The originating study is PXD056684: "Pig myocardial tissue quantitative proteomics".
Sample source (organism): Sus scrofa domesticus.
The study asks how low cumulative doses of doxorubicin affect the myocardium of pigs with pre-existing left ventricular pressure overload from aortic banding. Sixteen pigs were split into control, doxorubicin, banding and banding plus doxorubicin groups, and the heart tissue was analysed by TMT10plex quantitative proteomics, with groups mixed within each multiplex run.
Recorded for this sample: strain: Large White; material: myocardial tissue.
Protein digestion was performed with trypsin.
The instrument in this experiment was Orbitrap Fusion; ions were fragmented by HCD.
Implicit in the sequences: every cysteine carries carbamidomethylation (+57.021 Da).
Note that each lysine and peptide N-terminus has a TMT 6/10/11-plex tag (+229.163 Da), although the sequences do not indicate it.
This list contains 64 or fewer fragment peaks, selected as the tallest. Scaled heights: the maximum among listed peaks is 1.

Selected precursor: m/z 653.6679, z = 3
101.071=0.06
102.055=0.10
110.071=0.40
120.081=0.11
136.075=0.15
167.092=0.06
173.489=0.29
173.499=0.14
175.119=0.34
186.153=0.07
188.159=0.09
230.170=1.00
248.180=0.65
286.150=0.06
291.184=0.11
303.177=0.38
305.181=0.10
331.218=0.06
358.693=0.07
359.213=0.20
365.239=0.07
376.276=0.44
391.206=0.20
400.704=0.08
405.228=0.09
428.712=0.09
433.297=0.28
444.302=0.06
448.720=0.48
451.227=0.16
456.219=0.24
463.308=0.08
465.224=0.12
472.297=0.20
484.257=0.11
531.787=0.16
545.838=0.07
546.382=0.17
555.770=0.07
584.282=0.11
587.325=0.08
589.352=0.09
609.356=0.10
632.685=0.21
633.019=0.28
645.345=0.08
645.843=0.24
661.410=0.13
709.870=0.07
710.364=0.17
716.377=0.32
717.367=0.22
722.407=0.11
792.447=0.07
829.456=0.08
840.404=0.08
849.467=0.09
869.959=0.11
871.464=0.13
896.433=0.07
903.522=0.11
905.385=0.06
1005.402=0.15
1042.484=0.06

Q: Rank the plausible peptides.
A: EIHGN[Deamidated]DVDGMDLGK
Conf.: confident

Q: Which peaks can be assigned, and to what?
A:
m/z 376.276: y1
m/z 433.297: y2
m/z 546.382: y3
m/z 661.410: y4
m/z 792.447: y5
m/z 849.467: y6
m/z 359.213: b1
m/z 472.297: b2
m/z 609.356: b3
m/z 305.181: b3++
m/z 391.206: b5++
m/z 896.433: b6
m/z 448.720: b6++
m/z 555.770: b8++
m/z 584.282: b9++
m/z 331.218: a1
m/z 444.302: a2
m/z 102.055: E immonium
m/z 110.071: H immonium
m/z 230.170: cleaved tag

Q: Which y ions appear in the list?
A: y1, y2, y3, y4, y5 and y6.

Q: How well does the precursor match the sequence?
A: m/z calculated: 653.6680. Resulting error: -0.1 ppm.